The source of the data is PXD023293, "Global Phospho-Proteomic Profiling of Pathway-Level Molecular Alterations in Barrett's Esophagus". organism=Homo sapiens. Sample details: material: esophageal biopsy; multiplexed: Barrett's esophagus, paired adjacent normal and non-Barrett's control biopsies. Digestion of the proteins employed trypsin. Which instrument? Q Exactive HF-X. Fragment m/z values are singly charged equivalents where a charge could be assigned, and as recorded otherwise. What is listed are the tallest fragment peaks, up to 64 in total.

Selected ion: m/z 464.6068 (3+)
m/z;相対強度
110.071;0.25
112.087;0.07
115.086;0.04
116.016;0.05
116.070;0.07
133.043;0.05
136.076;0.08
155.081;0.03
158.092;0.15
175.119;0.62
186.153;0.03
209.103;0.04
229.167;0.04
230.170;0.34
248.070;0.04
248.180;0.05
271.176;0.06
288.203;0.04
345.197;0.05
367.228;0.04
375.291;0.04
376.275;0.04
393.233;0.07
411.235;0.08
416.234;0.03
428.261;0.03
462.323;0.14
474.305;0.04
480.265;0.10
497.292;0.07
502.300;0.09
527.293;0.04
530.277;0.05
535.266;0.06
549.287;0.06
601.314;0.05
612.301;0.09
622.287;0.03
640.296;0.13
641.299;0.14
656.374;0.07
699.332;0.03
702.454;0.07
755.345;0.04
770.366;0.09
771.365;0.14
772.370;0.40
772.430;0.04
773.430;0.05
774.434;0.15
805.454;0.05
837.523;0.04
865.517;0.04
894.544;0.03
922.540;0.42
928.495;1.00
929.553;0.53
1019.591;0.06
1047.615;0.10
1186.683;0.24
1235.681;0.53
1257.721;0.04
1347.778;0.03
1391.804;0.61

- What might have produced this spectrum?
    (+229.16)-DK(+229.16)YGPPTR (confidence 99%)

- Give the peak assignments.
  - 112.087: imm(R-NH3)
- 136.076: imm(Y)
- 158.092: y1-NH3
- 175.119: y1
- 230.170: cleaved tag
- 345.197: b1
- 527.293: y5
- 702.454: b2
- 837.523: a3
- 865.517: b3
- 894.544: a4
- 922.540: b4
- 1019.591: b5
- 1047.615: y7
- 1391.804: p

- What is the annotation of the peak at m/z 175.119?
  Ion: y1. m/z: 175.119. Corresponds to the last residue (R), charge 1+.

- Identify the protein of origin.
  Serine/arginine-rich splicing factor 4 (SRSF4, Q08170), residues 94 to 101.